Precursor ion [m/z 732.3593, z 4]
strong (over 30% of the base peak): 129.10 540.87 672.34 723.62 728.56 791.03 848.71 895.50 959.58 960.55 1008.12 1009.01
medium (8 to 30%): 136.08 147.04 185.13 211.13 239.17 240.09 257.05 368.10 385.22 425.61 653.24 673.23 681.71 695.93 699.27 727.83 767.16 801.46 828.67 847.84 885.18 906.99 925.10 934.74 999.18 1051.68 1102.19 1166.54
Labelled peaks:
1008.12 y17^2+
672.34 y17^3+
895.50 b8-17
540.87 y9^2+
959.58 y16^2+
129.10 b2^2+ or y1-18
385.22 b3
1051.68 y18^2+
727.83 p-18^4+
801.46 y13^2+
240.09 b2-17
136.08 imm. Y
1166.54 y20^2+
999.18 y17-18^2+
1102.19 y19^2+
257.05 b2
906.99 y15-18^2+
147.04 y1
368.10 b3-17
239.17 b2-18
ID: QKQPLETSPSQTPHTWEEAGLRYDK (90%)
Theoretical neutral mass: 2925.4257 Da; Share of listed intensity explained: 55%; Backbone bonds with an ion: 10 of 24; Species: Mus musculus; Neutral mass: 2925.408 Da

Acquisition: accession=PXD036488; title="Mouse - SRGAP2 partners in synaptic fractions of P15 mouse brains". Organism: Mus musculus. Experimental condition: strain: Swiss; material: brain synaptic membrane fraction; time: postnatal day 15; extract: co-immunoprecipitation, on-bead tryptic digest. The digest was prepared with trypsin. Instrument used: Orbitrap Fusion. Fragmentation used: HCD. MS2 resolution: low (0.5 m/z tolerance).